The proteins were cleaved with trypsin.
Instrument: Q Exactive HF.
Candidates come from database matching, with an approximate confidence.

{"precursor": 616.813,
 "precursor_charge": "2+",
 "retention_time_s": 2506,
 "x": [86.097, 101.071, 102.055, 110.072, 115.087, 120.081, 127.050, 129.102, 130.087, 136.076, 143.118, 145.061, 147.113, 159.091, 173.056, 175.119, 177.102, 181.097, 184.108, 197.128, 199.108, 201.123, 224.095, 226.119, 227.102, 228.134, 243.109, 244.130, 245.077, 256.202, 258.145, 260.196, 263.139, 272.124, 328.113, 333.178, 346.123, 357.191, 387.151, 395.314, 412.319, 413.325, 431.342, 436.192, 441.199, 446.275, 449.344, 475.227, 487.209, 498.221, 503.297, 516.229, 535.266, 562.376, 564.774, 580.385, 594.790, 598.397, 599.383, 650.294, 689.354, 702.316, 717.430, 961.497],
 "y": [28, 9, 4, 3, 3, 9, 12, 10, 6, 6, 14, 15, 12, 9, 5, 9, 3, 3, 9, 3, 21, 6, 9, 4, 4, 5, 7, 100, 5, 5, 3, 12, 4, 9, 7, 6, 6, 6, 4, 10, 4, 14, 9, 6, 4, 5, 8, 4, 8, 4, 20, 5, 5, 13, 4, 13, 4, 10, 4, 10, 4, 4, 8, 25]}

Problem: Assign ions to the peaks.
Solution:
y1 +K	147.11
y2 +I	260.20
y3 +W	446.28
y4 +G	503.30
y6 +TI	717.43
y8 +DE	961.50
b1 +[+57.0215]-D	173.06
b2 +V	272.12
b3 +D	387.15
y1-H2O	129.10
y1-NH3	130.09
a1	145.06
a2	244.13
int DE	245.08
int DET-H2O	328.11
int DET	346.12
int IGW	357.19
imm L/I	86.10
imm E	102.06
imm W	159.09

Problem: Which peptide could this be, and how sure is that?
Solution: {"[+57.0215]-DVDETIGWIK": 0.85}

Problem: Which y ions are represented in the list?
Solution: y1, y2, y3, y4, y6 and y8.